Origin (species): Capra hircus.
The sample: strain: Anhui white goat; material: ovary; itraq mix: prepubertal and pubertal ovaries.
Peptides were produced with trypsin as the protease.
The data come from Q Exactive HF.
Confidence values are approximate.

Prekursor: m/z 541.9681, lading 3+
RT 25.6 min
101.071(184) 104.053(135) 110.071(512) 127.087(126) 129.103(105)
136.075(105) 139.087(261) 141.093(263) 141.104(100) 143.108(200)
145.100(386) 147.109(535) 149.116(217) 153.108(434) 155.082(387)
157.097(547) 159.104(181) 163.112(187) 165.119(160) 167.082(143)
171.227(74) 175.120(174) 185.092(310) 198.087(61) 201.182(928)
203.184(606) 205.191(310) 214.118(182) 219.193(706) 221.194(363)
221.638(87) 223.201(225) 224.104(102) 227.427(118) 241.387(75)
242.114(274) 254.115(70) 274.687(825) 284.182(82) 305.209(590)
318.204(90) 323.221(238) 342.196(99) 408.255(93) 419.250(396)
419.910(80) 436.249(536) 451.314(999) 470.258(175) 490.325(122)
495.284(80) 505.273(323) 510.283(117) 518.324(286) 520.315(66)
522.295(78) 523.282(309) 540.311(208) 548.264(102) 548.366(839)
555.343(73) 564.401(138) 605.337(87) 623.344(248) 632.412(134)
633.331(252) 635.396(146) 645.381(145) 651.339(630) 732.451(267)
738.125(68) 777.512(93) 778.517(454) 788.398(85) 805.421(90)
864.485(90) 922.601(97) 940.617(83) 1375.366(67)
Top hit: [iTRAQ8plex]-MSQPGSPSPK[iTRAQ8plex]
ID confidence: 99%
Modified residues: an iTRAQ 8-plex tag on the N-terminus and an iTRAQ 8-plex tag on K10 | Monoisotopic mass: 1622.8912 Da | Precursor mass error: -5.3 ppm | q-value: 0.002 | Measured neutral mass: 1622.882 Da | Order not fixed by the main ion series: P4-S6
What each peak is:
451.314 y1
548.366 y2
274.687 y2 2+
635.396 y3
318.204 y3 2+
732.451 y4
436.249 b1
523.282 b2
651.339 b3
505.273 b2-H2O
633.331 b3-H2O
408.255 a1
495.284 a2
623.344 a3
101.071 Q immonium
104.053 M immonium
305.209 intact tag